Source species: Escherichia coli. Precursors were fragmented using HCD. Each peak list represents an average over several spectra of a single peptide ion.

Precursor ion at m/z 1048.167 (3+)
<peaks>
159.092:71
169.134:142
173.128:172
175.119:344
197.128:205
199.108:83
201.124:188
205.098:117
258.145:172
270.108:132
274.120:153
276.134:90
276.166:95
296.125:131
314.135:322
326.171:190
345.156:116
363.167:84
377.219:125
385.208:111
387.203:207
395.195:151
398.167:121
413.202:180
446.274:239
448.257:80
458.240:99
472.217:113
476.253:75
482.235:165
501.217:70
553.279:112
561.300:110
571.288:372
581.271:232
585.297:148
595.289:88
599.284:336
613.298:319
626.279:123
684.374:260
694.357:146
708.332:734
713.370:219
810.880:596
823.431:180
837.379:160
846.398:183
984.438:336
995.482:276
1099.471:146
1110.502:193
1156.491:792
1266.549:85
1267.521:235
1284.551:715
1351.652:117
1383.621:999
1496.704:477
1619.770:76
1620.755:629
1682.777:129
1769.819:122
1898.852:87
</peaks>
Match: KAMEEAM(+15.99)IKVPESWIVQGDFEPESGYR
Posterior probability: 0.65
Close rivals: KAM(+15.99)EEAMIKVPESWIVQGDFEPESGYR, probability 0.35
Localization is not certain.
Species: Escherichia coli
Peak assignments (best match): 159.092 immonium W, 169.134 internal VP-CO, 175.119 y1+, 197.128 internal VP, 274.120 internal SW, 296.125 internal PES-H2O, 314.135 internal PES, 326.171 internal VPE, 387.203 internal SWI, 413.202 internal VPES, 482.235 y4+, 613.298 internal PESWI, 708.332 y6+, 837.379 y7+, 984.438 y8+, 1099.471 y9+, 1156.491 y10+, 1266.549 y11-H2O+, 1267.521 y11-NH3+, 1284.551 y11+, 1383.621 y12+, 1496.704 y13+, 1682.777 y14+, 1769.819 y15+, 1898.852 y16+